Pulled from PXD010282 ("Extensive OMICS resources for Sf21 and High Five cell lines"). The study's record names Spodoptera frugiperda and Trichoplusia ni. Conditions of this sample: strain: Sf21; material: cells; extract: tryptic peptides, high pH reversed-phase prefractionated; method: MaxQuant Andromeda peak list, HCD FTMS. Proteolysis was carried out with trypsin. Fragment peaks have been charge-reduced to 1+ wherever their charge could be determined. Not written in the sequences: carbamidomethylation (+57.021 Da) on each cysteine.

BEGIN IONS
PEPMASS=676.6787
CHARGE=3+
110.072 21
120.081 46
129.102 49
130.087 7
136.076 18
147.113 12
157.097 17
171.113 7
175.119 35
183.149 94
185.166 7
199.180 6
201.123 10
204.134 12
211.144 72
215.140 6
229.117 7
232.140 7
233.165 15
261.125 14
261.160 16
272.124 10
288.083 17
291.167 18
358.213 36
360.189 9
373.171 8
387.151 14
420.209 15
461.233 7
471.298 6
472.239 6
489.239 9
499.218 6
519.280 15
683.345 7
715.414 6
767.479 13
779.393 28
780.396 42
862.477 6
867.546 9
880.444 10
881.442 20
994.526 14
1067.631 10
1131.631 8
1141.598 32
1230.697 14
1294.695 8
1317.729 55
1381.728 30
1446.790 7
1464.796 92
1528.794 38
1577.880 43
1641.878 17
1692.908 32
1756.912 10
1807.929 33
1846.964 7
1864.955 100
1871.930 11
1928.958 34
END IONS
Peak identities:
y1: 175.119
y10: 1131.631
y11: 1294.695
y12: 1381.728
y13: 1528.794
y14: 1641.878
y15: 1756.912
y16: 1871.930
y17: 1928.958
b2: 157.097
b3: 272.124
b4: 387.151
y7-64: 767.479
y10-64: 1067.631
y11-64: 1230.697
y12-64: 1317.729
y13-64: 1464.796
y14-64: 1577.880
y15-64: 1692.908
y16-64: 1807.929
y17-64: 1864.955
a2: 129.102
int GDD: 288.083
imm F: 120.081
imm Y: 136.076
Proposed sequence: VGDDLFSYGSRPISM(+15.99)IVR
Reliability: 99%
Modifications: oxidation on M15; Elemental formula: C89H142N24O28S; Monoisotopic mass: 2027.0146 Da; Error: -0.2 ppm; Share of listed intensity explained: 54%; Backbone bonds with an ion: 9 of 17; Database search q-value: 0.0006; Measured neutral mass: 2027.014 Da; Order not shown by the fragments: G9-V17